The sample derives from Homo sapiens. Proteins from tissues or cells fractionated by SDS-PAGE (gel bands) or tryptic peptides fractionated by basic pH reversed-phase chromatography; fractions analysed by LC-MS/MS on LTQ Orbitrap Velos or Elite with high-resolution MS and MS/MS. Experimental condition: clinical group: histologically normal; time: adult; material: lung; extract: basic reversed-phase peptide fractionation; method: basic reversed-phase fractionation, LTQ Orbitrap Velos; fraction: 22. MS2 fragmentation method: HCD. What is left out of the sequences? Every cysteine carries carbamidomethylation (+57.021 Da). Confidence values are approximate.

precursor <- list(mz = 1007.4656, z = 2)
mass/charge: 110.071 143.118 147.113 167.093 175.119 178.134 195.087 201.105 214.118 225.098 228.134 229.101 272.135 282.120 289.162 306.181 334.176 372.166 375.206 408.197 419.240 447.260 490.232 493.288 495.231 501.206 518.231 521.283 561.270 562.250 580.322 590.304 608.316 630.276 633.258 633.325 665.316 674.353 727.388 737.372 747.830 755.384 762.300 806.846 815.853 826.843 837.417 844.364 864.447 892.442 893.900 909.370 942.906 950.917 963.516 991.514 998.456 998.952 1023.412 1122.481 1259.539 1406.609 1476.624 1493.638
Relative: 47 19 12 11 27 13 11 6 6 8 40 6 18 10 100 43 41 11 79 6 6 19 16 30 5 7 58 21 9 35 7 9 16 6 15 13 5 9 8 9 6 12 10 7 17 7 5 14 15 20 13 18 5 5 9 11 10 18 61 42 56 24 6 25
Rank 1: INVGHSFHVNFEDNDNR (99%)
Mass error: +3.8 ppm; Intensity explained: 72%; Source protein: Carbonic anhydrase 1 (CA1, P00915); Residues: 61-77
Interpreted peaks:
- y1, 175.119
- y2, 289.162
- y4, 518.231
- y5, 633.258
- y6, 762.300
- y7, 909.370
- y8, 1023.412
- y9, 1122.481
- y10, 1259.539
- y10^2, 630.276
- y11, 1406.609
- y12, 1493.638
- y13^2, 815.853
- y14^2, 844.364
- y15^2, 893.900
- y16^2, 950.917
- b2, 228.134
- b5, 521.283
- b6, 608.316
- b7, 755.384
- b8, 892.442
- b9, 991.514
- y2-NH3, 272.135
- y4-NH3, 501.206
- y12-NH3, 1476.624
- y13-H2O^2, 806.846
- b6-H2O, 590.304
- b7-H2O, 737.372
- a5, 493.288
- a6, 580.322
- a7, 727.388
- a8, 864.447
- a9, 963.516
- parent-H2O^2, 998.456
- parent-NH3^2, 998.952
- int(GH-CO), 167.093
- int(GH), 195.087
- int(NV), 214.118
- int(HS), 225.098
- int(GHS), 282.120
- int(HSF), 372.166
- int(NVGH), 408.197
- int(VNFE), 490.232
- imm H, 110.071